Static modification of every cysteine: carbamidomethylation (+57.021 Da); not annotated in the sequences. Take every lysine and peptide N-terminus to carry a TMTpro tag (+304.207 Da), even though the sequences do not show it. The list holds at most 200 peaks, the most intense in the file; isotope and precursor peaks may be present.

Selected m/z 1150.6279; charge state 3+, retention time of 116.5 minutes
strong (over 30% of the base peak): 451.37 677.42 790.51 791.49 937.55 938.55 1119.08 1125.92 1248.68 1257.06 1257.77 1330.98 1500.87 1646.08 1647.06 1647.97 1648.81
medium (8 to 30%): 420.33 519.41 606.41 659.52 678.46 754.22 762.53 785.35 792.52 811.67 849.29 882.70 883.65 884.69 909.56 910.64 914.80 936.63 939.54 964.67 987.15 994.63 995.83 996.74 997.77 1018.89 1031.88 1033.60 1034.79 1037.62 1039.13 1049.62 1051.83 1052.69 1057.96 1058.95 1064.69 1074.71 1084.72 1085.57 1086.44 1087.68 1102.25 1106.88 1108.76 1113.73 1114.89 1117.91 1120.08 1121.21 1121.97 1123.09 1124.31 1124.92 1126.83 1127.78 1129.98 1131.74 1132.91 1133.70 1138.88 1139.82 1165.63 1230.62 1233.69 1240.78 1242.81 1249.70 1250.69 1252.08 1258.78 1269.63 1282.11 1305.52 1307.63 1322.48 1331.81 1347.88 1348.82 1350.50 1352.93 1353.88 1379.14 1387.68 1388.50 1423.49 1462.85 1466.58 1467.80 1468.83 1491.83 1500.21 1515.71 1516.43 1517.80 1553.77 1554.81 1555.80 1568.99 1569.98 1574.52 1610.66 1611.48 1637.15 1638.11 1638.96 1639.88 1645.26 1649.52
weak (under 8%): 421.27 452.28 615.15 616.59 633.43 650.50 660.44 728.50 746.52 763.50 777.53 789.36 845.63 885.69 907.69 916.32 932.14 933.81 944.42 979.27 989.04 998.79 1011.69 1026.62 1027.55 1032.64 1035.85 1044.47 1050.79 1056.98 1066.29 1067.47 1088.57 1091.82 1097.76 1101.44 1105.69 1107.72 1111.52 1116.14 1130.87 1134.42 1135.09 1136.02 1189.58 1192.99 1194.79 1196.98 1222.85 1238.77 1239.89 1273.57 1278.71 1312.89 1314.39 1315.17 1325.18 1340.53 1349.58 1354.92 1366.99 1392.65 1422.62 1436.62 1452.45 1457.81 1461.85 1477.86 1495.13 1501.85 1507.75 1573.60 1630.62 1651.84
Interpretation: DVSALFPDVVNCMQTDN(deam)LELKK
Chance of being right: 35%
Lower-ranked matches: DVSALFPDVVNCMQTDNLELKK isolated at M+1, probability 30%; DVSALFPDVVN(deam)CMQTDNLELKK, probability 5%; anything else, probability 30%
What each peak is for the first candidate: 420.33 -> b1; 421.27 -> b1 13C; 451.37 -> y1; 452.28 -> y1 13C; 519.41 -> b2; 606.41 -> b3; 677.42 -> b4; 678.46 -> b4 13C; 790.51 -> b5; 791.49 -> b5 13C; 811.67 -> b12++; 883.65 -> y2; 884.69 -> y2 13C; 937.55 -> b6; 938.55 -> b6 13C; 996.74 -> y3; 997.77 -> y3 13C; 1108.76 -> y4-NH3; 1125.92 -> y4; 1126.83 -> y4 13C; 1248.68 -> b9; 1249.70 -> b9 13C; 1257.06 -> y16++; 1330.98 -> y17++; 1347.88 -> b10; 1353.88 -> y6; 1354.92 -> y6 13C; 1461.85 -> b11; 1466.58 -> y20++; 1500.21 -> b21++; 1569.98 -> y8

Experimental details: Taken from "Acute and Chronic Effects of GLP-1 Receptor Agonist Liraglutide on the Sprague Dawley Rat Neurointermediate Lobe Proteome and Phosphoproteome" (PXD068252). The biological source of the sample is Rattus norvegicus. Digest: trypsin. MS instrument: Orbitrap Fusion Lumos | fragmentation: CID. Fragments were measured at unit resolution, so match them within 0.5 m/z.